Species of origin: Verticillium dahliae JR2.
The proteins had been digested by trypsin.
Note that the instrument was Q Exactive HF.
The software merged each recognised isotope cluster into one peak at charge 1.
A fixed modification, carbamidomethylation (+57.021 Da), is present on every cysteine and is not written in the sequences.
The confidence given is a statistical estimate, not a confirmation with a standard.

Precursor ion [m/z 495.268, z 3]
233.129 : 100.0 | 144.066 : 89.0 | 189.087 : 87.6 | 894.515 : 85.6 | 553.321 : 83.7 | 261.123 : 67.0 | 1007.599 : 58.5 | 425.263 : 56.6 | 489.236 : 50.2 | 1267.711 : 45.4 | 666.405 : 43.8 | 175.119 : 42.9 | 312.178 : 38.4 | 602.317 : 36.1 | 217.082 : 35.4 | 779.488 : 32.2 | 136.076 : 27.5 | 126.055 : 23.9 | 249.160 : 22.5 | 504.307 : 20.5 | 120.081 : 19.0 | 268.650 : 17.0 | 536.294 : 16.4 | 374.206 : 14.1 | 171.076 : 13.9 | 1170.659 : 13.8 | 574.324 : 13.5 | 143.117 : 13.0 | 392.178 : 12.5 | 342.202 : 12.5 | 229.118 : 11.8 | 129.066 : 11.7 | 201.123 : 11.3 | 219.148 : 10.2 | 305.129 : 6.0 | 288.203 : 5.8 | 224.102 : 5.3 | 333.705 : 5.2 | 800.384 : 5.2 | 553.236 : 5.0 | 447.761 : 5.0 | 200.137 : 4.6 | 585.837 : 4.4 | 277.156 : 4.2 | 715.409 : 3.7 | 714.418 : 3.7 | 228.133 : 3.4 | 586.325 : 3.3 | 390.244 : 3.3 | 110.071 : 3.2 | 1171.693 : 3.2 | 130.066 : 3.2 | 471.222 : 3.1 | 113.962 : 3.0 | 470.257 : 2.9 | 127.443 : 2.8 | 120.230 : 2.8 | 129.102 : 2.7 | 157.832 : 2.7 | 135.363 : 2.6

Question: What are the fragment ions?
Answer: 175.119 -> y1, 312.178 -> y2, 425.263 -> y3, 553.321 -> y4, 666.405 -> y5, 333.705 -> y5++, 779.488 -> y6, 390.244 -> y6++, 894.515 -> y7, 447.761 -> y7++, 1007.599 -> y8, 504.307 -> y8++, 1170.659 -> y9, 585.837 -> y9++, 1267.711 -> y10, 217.082 -> b2, 536.294 -> y4-NH3, 268.650 -> y4-NH3++, 800.384 -> b7-H2O, 189.087 -> a2, 201.123 -> int(ID-CO), 229.118 -> int(ID), 233.129 -> int(PY-CO), 249.160 -> int(YI-CO), 261.123 -> int(PY), 277.156 -> int(YI), 342.202 -> int(IDL), 374.206 -> int(PYI), 392.178 -> int(YID), 470.257 -> int(DLLQ), 489.236 -> int(PYID), 602.317 -> int(PYIDL), 110.071 -> immonium H, 136.076 -> immonium Y

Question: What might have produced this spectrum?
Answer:
1. DTPYIDLLQIHR, probability 0.99